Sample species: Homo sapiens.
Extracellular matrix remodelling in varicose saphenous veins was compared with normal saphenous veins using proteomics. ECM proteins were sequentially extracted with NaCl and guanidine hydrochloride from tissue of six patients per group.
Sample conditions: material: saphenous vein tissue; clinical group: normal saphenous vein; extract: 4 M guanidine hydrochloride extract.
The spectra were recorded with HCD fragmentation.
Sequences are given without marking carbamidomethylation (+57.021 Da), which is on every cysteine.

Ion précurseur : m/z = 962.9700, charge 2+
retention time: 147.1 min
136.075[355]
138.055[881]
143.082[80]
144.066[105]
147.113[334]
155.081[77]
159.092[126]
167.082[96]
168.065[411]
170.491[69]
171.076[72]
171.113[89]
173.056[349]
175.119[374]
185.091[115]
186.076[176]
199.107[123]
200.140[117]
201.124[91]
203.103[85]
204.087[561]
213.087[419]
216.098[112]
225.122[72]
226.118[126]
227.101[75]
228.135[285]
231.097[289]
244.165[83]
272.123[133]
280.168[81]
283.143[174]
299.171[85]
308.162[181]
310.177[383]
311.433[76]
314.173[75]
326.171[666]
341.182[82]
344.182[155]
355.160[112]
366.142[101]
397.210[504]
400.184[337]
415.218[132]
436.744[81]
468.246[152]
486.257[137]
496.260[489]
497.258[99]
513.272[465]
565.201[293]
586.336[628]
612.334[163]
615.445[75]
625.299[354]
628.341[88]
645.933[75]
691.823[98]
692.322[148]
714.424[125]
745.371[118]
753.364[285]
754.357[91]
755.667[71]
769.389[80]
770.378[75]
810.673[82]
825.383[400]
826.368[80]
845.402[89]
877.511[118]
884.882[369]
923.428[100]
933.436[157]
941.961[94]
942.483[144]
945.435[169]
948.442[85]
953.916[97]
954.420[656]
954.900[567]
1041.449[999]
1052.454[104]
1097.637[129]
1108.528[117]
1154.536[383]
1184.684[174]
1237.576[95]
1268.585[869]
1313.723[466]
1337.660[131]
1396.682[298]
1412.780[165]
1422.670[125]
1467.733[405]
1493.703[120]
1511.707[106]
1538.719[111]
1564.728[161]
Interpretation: ETIAAK(carb)NISEAEEWYK, high, 99%
PTMs: carbamylation on K6; Error: +2.1 ppm; From protein: Desmin (DES, P17661); Protein positions: 282-297; Species: Homo sapiens; Precursor neutral mass: 1923.925 Da
Fragment matches: 147.113 y1, 310.177 y2, 496.260 y3, 625.299 y4, 825.383 y6, 954.420 y7, 1041.449 y8, 1154.536 y9, 1268.585 y10, 231.097 b2, 344.182 b3, 415.218 b4, 486.257 b5, 1422.670 y11-NH3, 1493.703 y12-NH3, 1564.728 y13-NH3, 213.087 b2-H2O, 326.171 b3-H2O, 397.210 b4-H2O, 468.246 b5-H2O, 203.103 a2, 136.075 Imm-Y, 159.092 Imm-W